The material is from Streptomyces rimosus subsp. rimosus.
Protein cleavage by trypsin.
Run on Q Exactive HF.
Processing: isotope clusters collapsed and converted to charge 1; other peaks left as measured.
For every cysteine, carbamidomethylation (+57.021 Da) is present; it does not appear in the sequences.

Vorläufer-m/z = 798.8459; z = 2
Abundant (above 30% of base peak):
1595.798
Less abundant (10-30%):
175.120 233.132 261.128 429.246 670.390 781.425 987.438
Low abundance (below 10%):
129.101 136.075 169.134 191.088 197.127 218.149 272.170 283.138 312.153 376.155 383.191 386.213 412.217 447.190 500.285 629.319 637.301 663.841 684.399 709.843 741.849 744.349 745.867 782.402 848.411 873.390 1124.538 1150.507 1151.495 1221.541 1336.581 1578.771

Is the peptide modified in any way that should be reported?
Yes; oxidation on M1.

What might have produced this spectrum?
M[Oxidation]LDAYNEDEAPNAK
Posterior probability: 99%

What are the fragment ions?
y1-H2O 129.101
immonium Y 136.075
b2-CH4SO 197.127
y2 218.149
a2 233.132
b2 261.128
int APN 283.138
b3 376.155
b4-CH4SO 383.191
y4-NH3 412.217
y4 429.246
b4 447.190
y5 500.285
y6 629.319
y7 744.349
y8 873.390
y9 987.438
y10 1150.507
y11 1221.541
y12 1336.581

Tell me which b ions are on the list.
b2, b3 and b4.

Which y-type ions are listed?
y2, y4, y5, y6, y7, y8, y9, y10, y11 and y12.